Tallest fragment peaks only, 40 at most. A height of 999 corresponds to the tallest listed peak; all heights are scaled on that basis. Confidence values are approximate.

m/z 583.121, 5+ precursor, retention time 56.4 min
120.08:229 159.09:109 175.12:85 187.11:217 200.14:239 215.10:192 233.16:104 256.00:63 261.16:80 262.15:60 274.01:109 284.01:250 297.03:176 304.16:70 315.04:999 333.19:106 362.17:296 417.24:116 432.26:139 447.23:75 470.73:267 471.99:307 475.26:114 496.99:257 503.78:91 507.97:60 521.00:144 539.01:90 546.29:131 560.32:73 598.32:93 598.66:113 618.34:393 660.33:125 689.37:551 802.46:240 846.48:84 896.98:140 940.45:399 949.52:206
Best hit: GAKHEAWLLLPFFKRGTLWNEIER, probable
Monoisotopic mass: 2910.5657 Da
Bond coverage: 8 of 23
Source protein: Serine/threonine-protein kinase 16 (STK16, O75716)
Order not shown by the fragments: G1-L8, P11-W19
Identified fragments: {"b3-H2O 2+": 120.08, "immonium W": 159.09, "y1": 175.12, "y2": 304.16, "y3": 417.24, "b8 2+": 447.23, "b9 2+": 503.78, "y4": 546.29, "b10 2+": 560.32, "y14 3+": 598.32, "y14 3+ isotope": 598.66, "y5": 660.33, "y14 2+": 896.98}

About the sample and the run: Sample source (organism): Homo sapiens. Enzyme: trypsin. The peptide ions were fragmented by HCD.